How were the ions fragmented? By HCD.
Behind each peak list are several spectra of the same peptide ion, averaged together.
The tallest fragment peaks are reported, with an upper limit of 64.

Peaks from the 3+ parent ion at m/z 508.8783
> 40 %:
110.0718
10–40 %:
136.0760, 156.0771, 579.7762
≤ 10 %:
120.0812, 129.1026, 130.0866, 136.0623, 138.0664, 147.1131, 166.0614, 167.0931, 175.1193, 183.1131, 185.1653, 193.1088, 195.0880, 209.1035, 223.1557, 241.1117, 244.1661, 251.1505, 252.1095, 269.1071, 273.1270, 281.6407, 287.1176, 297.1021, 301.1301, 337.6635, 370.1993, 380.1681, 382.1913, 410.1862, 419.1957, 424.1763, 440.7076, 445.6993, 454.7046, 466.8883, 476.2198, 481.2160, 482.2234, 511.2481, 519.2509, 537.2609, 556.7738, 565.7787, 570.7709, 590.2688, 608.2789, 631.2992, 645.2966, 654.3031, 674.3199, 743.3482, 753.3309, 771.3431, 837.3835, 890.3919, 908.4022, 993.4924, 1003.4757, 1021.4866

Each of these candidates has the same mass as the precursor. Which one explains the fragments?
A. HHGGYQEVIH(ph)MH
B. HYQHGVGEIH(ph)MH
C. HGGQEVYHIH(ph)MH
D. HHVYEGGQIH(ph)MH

C. Matches (b and y ions) = 8 for A, 7 for B, 11 for C and 8 for D.

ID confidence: confident
Peak annotations: immonium H 110.07, immonium Y 136.08, y1-H2O 138.07, y1 156.08, a2 167.09, b2 195.09, int(HI-CO) 223.16, int(HI) 251.15, b3 252.11, y2-H2O 269.11, y2 287.12, int(YH) 301.13, b4 380.17, b8-H2O²⁺ 445.70, b8²⁺ 454.70, precursor-H3PO4³⁺ 476.22, b9²⁺ 511.25, b6-H2O 590.27, b6 608.28, a7 743.35, b7-H2O 753.33, b7 771.34, b8-H2O 890.39, b8 908.40, a9 993.49, b9-H2O 1003.48, b9 1021.49